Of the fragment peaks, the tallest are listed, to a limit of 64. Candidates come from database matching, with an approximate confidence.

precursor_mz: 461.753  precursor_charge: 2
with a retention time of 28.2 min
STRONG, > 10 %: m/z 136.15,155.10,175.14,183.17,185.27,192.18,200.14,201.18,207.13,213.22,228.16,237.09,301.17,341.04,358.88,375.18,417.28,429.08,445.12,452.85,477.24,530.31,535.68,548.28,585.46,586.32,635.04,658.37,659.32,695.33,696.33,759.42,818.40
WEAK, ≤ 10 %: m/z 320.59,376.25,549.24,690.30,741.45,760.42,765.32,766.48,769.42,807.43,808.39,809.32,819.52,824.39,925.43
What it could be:
* NLFATQTK (prob. 99%)
Cleavages seen: 4 of 7
Explained peaks: y4+ at 477.24, y5+ at 548.28, y6+ at 695.33, y7+ at 808.39, b2+ at 228.16, b3+ at 375.18, b7-NH3+ at 759.42, a2+ at 200.14, y5-H2O+ or b5-NH3+ at 530.31, p-H2O++ at 452.85, y5+ M+1 at 549.24, y6+ M+1 at 696.33, b7-NH3+ M+1 at 760.42, y7+ M+1 at 809.32

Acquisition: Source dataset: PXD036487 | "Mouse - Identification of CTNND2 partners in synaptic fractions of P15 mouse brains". The sample is from Mus musculus. Sample conditions: strain: Swiss; material: brain synaptic membrane fraction; time: postnatal day 15. Enzymatic digestion was performed using trypsin. Acquisition: HCD on Orbitrap Fusion. Fragment tolerance: 0.5 m/z.